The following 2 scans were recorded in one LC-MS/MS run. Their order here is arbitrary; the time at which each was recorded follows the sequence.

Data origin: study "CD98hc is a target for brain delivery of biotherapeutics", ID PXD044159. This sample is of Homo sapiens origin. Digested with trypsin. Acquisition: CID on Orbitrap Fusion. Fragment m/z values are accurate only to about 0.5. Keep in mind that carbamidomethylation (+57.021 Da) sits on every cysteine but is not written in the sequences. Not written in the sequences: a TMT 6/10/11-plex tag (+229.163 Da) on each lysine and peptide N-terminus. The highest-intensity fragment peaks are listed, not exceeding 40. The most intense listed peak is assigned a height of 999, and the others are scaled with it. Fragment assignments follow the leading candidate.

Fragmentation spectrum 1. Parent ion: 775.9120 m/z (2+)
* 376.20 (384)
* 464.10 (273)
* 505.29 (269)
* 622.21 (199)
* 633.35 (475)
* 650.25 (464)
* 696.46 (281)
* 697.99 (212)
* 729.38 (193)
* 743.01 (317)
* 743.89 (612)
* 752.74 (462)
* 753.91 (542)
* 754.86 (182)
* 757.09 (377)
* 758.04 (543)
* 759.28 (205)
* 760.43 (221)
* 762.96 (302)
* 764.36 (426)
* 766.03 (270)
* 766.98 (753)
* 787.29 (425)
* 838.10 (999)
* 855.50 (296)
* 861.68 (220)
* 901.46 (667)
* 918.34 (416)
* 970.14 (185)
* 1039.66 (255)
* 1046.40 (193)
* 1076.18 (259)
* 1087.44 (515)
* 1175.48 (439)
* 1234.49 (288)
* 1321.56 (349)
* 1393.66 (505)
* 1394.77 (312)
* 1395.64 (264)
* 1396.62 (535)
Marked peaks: 376.20 y1 +K; 505.29 y2 +E; 633.35 y3 +Q; 764.36 y4 +M; 901.46 y5 +H; 1087.44 y6 +W; 1234.49 y7 +F; 464.10 b2 +SF; 650.25 b3 +W; 787.29 b4 +H; 918.34 b5 +M; 1046.40 b6 +Q; 1175.48 b7 +E; 622.21 a3; 766.98 p-H2O²⁺
ID: SFWHMQEK
Estimated confidence: 99%
Elution time: 66.2 minutes

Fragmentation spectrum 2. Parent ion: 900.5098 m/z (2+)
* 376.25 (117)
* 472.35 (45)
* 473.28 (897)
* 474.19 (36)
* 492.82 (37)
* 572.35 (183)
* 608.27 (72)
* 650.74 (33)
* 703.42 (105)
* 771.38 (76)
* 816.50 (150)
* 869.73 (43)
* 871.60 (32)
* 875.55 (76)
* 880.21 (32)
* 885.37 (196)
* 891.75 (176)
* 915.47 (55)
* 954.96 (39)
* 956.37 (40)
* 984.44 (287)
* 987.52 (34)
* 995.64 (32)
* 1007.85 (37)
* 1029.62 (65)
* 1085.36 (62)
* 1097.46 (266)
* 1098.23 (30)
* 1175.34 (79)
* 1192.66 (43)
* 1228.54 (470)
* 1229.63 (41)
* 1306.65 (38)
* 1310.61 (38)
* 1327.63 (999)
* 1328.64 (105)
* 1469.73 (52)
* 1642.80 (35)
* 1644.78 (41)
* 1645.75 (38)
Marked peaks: 376.25 y1 +K; 473.28 y2 +P; 572.35 y3 +V; 703.42 y4 +M; 816.50 y5 +L; 915.47 y6 +V; 1029.62 y7 +N; 1192.66 y8 +Y; 1306.65 y9 +N; 1469.73 y10 +Y; 608.27 b3 +TYN; 771.38 b4 +Y; 885.37 b5 +N; 984.44 b6 +V; 1097.46 b7 +L; 1228.54 b8 +M; 1327.63 b9 +V; 1310.61 b9-NH3; 956.37 a6; 891.75 p-H2O²⁺; 474.19 y2 M+1; 1229.63 b8 M+1; 1328.64 b9 M+1
ID: TYNYNVLMVPK
Estimated confidence: 99%
Elution time: 118.3 minutes